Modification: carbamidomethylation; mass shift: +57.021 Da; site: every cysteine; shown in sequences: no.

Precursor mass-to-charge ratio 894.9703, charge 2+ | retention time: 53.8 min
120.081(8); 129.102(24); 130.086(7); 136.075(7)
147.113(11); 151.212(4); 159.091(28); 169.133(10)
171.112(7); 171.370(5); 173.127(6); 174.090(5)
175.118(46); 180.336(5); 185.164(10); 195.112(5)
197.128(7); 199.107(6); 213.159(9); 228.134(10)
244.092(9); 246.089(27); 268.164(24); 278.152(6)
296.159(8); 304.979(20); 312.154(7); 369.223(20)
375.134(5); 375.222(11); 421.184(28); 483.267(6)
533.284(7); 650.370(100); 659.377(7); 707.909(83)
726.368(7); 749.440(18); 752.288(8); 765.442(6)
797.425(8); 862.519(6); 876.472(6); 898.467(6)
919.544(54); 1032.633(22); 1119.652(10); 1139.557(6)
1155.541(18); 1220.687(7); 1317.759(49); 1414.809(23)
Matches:
1. MNEPPTSLGLVPHQIR	near certain, 99%
Modified residues: none
Formula: C78H129N23O23S
Calculated monoisotopic mass: 1787.9352 Da
Intensity explained: 63%
Bond coverage: 11 of 15
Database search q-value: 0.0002
From protein: Ubiquitin-like modifier-activating enzyme ATG7 (Atg7, Q9D906)
Location: 607-622
Neutral mass: 1787.926 Da
Residues whose order the peaks leave open: M1-N2, P12-I15
Ion assignments:
- 175.118: y1+
- 650.370: y5+
- 749.440: y6+
- 862.519: y7+
- 919.544: y8+
- 1032.633: y9+
- 1119.652: y10+
- 1220.687: y11+
- 1317.759: y12+
- 659.377: y12++
- 1414.809: y13+
- 707.909: y13++
- 246.089: b2+
- 375.134: b3+
- 1139.557: b11+
- 169.133: internal-VP-CO
- 171.112: internal-LG
- 185.164: internal-LV-CO
- 195.112: internal-PP
- 197.128: internal-VP
- 199.107: internal-PT
- 213.159: internal-LV
- 244.092: internal-NE
- 296.159: internal-PPT

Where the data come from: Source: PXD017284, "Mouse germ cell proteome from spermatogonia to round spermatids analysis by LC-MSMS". In terms of species, the sample is from Mus musculus. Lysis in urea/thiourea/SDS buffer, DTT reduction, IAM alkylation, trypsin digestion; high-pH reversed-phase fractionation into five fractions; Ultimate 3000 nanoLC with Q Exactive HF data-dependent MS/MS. Conditions of this sample: material: male germ cells; fraction: fraction 4. Protease: trypsin. Peptides were fragmented with HCD and the spectra were recorded on Q Exactive HF.